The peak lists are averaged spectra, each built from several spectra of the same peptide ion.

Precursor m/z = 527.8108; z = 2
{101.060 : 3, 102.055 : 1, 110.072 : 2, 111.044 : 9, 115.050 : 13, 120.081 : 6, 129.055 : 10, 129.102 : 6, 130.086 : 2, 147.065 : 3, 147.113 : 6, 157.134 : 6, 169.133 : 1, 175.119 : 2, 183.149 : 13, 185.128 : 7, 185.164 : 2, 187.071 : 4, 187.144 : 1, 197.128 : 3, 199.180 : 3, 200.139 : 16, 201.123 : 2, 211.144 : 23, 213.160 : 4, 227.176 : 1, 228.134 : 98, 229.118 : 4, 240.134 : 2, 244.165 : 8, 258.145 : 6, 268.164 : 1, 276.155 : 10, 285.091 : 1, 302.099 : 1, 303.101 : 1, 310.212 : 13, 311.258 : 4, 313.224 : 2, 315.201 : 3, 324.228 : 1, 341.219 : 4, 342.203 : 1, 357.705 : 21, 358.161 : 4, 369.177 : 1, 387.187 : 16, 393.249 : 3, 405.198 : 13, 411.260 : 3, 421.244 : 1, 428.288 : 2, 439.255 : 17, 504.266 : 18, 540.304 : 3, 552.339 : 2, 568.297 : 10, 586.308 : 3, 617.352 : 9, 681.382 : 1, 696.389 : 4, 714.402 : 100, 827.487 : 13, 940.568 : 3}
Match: (carb)-ALLPLVEEK (0.99)
Modifications: carbamylation on the N-terminus
Monoisotopic mass: 1053.6070 Da
Backbone bonds with an ion: 8 of 8
Protein match: Pyruvate dehydrogenase [ubiquinone] (poxB, P07003)
Position in protein: 318-326
Order not shown by the fragments: none
Assigned peaks: y1 = 147.11, y2 = 276.16, y3 = 405.20, y4 = 504.27, y5 = 617.35, y6 = 714.40, y6^2 = 357.71, y7 = 827.49, y8 = 940.57, b1 = 115.05, b2 = 228.13, b3 = 341.22, y1-H2O = 129.10, y1-NH3 = 130.09, y2-H2O = 258.15, y3-H2O = 387.19, y6-H2O = 696.39, a2 = 200.14, a3 = 313.22, internal-LP-CO = 183.15, internal-LV-CO = 185.16, internal-LL-CO = 199.18, internal-VE-CO = 201.12, internal-LP = 211.14, internal-LV = 213.16, internal-LL = 227.18, internal-VE = 229.12, internal-PLV = 310.21, internal-LLP = 324.23, internal-LVE = 342.20, internal-VEE = 358.16, internal-PLVE = 439.26, internal-PLVEE = 568.30, E immonium = 102.06

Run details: The sample under study is from Escherichia coli. The experiment used HCD for fragmentation.